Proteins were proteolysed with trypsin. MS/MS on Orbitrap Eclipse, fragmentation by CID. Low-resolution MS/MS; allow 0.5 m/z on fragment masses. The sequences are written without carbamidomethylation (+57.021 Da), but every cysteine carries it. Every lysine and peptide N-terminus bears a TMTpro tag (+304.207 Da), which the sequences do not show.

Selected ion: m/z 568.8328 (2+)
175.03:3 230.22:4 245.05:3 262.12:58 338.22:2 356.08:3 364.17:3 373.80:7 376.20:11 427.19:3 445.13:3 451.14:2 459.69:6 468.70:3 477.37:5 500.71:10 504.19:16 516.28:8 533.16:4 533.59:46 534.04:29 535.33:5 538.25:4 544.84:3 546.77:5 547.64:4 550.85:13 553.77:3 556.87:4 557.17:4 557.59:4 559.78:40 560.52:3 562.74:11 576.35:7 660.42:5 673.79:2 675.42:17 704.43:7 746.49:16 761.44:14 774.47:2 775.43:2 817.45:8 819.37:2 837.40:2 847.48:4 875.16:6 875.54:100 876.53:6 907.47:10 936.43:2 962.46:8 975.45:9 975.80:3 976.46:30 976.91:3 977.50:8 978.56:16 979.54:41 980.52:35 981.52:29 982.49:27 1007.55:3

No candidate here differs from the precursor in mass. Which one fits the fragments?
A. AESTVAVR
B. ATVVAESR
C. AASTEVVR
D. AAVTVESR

B, that is, ATVVAESR. Compare the matched b and y ions: 4 for A, 11 for B, 5 for C and 8 for D.

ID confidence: 0.99
What each peak is:
- 175.03: y1+
- 245.05: y2-NH3+
- 262.12: y2+
- 376.20: b1+
- 445.13: y4-NH3+
- 477.37: b2+
- 559.78: precursor-H2O++
- 576.35: b3+
- 660.42: y6+
- 675.42: b4+
- 746.49: b5+
- 761.44: y7+
- 847.48: a6+
- 875.54: b6+
- 876.53: b6+ isotope
- 962.46: b7+